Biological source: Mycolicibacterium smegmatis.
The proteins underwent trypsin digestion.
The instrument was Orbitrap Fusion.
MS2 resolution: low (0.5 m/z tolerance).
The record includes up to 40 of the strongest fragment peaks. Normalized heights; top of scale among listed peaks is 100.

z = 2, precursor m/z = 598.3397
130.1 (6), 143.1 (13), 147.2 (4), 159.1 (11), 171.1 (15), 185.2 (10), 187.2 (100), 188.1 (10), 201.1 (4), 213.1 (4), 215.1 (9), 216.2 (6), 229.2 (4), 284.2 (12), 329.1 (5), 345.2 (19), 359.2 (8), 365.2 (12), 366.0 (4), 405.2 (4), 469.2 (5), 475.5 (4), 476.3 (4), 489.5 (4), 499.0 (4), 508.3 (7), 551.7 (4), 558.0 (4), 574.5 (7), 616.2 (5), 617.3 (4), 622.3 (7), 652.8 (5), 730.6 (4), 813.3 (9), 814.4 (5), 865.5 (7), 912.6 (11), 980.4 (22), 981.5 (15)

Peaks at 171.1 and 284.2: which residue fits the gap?
The two peaks differ by 113.1; this matches leucine or isoleucine (L/I), residue mass 113.1.

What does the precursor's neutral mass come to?
By the relation M = (m/z − 1.00728) × 2, M is 1194.665 Da.

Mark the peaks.
147.2: y1+ +K, 345.2: y3+ +PT, 508.3: y4+ +Y, 813.3: y7+ +FSA, 912.6: y8+ +V, 171.1: b2+ +VA, 284.2: b3+ +L, 130.1: y1-NH3+, 365.2: b4-H2O+, 143.1: a2+, 814.4: y7+ iso1

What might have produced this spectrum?
1. VALVFSAYPTK | 0.99

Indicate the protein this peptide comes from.
Cobaltochelatase, CobN subunit (cobN, A0QZ17), residues 347 to 357.